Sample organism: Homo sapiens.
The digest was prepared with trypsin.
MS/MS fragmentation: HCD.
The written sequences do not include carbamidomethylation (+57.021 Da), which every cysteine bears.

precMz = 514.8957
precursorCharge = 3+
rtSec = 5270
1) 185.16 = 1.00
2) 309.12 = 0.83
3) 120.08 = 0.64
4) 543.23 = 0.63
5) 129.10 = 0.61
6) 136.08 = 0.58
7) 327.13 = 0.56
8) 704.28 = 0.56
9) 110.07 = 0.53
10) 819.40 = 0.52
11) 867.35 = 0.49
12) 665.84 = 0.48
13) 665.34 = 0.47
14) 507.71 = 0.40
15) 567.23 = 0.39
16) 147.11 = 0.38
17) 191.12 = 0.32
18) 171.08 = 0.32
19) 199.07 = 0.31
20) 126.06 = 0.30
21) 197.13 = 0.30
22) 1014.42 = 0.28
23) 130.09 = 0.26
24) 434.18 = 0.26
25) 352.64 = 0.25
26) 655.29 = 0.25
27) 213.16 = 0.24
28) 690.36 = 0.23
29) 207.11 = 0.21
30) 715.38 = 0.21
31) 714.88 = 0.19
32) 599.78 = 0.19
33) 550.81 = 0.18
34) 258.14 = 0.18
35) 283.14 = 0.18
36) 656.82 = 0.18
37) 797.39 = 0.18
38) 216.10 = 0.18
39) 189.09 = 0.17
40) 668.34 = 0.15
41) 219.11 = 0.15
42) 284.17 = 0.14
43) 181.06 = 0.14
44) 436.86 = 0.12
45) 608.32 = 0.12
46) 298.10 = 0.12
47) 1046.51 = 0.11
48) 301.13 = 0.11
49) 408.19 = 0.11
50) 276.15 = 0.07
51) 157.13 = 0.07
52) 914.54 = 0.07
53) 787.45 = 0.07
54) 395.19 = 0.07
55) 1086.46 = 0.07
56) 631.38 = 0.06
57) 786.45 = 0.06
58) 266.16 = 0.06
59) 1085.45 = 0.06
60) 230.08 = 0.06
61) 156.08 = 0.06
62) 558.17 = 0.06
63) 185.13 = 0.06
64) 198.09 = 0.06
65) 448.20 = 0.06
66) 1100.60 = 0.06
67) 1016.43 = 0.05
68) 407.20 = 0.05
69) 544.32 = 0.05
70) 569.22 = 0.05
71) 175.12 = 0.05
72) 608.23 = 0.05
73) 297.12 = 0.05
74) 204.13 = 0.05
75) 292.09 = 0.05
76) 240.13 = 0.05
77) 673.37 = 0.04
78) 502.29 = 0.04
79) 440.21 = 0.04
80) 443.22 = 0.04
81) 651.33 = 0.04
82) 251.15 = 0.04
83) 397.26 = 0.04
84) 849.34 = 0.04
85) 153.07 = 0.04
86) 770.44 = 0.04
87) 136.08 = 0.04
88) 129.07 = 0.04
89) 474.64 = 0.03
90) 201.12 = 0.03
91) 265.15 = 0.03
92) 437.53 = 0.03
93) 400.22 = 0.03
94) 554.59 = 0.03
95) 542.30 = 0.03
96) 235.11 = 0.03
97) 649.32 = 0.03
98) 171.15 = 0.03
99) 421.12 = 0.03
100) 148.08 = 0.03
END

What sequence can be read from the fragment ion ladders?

In neutral form, the 3+ precursor at m/z 514.8957 has a mass of 1541.665 Da.

y ladder from the C-terminus, baseline water + proton = 19.018:
y1 147.11: +128.09 = K
y2 276.15: +129.04 = E
y3 407.20: +131.05 = M
y4 567.23: +160.03 = C(+57.02)
y5 704.28: +137.05 = H
y6 867.35: +163.07 = Y
y7 1014.42: +147.07 = F
y8 1085.45: +71.03 = A
Final y -> MH+: 457.22 = a gap of unknown composition

Partial sequence: (457.22 Da)AFYHCMEK.

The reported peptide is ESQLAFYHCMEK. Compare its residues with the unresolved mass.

457.22: ESQL, 457.217 by calculation
Whole peptide: calculated 1541.664 Da, measured 1541.665.

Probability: 0.99
Ion assignments: [(110.07, "H immonium"), (120.08, "F immonium"), (129.10, "y1-H2O"), (130.09, "y1-NH3"), (136.08, "Y immonium"), (147.11, "y1"), (157.13, "internal-LA-CO"), (185.13, "internal-LA"), (189.09, "a2"), (191.12, "internal-AF-CO"), (198.09, "internal-SQ-H2O"), (199.07, "b2-H2O"), (216.10, "internal-SQ"), (219.11, "internal-AF"), (258.14, "y2-H2O"), (276.15, "y2"), (298.10, "internal-HC"), (301.13, "internal-YH"), (327.13, "b3-H2O"), (352.64, "y5++"), (400.22, "internal-SQLA"), (407.20, "y3"), (421.12, "internal-CME"), (434.18, "y6++"), (440.21, "b4-H2O"), (448.20, "internal-FYH"), (507.71, "y7++"), (543.23, "y8++"), (558.17, "internal-HCME"), (567.23, "y4"), (599.78, "y9++"), (608.23, "internal-FYHC"), (655.29, "y10-NH3++"), (704.28, "y5"), (849.34, "y6-H2O"), (867.35, "y6"), (1014.42, "y7"), (1085.45, "y8"), (1086.46, "y8 isotope")]